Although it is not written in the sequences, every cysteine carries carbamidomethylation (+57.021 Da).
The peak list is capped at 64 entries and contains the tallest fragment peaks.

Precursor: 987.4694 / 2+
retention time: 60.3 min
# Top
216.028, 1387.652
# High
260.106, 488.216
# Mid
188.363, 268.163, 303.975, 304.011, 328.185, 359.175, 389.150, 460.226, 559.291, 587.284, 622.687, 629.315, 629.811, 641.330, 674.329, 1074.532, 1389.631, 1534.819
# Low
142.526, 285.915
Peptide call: VCVEVPSETEAVQGNPMK
Assignment confidence: 90%
Monoisotopic mass: 1972.9234 Da
Error: +0.4 ppm
Matched intensity: 60%
Backbone bonds with an ion: 6 of 17
Source protein: Sodium channel regulatory subunit beta-3 (SCN3B, Q2KI11)
Residues: 25-42
Taxon: Bos taurus
Observed mass: 1972.924 Da
Residues whose order the peaks leave open: V1-C2, P6-E8, T9-V12, Q13-K18
Fragment ions: b2 260.11; internal VEV 328.19; b3 359.18; internal CVE 389.15; b4 488.22; a5 559.29; b5 587.28; y6 674.33; y10 1074.53; y13 1387.65

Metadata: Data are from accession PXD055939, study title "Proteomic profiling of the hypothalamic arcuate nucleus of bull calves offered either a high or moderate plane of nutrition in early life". The sample material stems from Bos taurus. Sample conditions: material: hypothalamic arcuate nucleus. Cleaved with trypsin. Setup: Q Exactive HF, HCD.